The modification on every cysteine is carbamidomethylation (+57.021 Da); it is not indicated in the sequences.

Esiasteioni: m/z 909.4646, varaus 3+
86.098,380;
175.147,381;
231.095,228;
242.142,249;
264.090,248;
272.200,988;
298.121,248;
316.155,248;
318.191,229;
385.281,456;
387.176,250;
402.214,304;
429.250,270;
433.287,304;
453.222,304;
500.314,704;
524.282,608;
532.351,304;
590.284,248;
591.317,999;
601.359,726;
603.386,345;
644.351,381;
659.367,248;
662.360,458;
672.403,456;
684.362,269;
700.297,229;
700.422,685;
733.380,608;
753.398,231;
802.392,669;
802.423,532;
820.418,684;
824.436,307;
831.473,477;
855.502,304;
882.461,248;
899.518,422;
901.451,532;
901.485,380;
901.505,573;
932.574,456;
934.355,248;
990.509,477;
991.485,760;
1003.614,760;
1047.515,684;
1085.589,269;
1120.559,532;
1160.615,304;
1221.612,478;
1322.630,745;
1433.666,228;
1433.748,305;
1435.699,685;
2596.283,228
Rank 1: (+28.03)-SALQYAASVAGLMITTECMVTDLPK(+28.03)
Estimated confidence: good, 90%
Could also be: none found
Molecular formula: C119H200N28O38S3
Mass error: -0.8 ppm
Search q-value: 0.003
Protein: Chaperonin GroEL (groEL, P0A6F7)
Order not shown by the fragments: S1-Y5, V9-A10, G11-L12
Assignments:
86.098	imm. L/I
175.147	y1
242.142	y4-NH3++
272.200	y2
385.281	y3
500.314	y4
591.317	b5
601.359	y5
644.351	b6-H2O
662.360	b6
700.422	y6
733.380	b7
802.423	b8-H2O
820.418	b8
831.473	y7
901.485	b9-H2O
990.509	b10
991.485	y8
1120.559	y9
1160.615	b12
1322.630	y11
1435.699	y12

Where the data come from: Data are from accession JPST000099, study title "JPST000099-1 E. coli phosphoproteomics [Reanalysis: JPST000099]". The biological source of the sample is Escherichia coli. Recorded for this sample: extract: phosphopeptide enrichment. Protease: trypsin. Mass spectrometer used: TripleTOF 5600.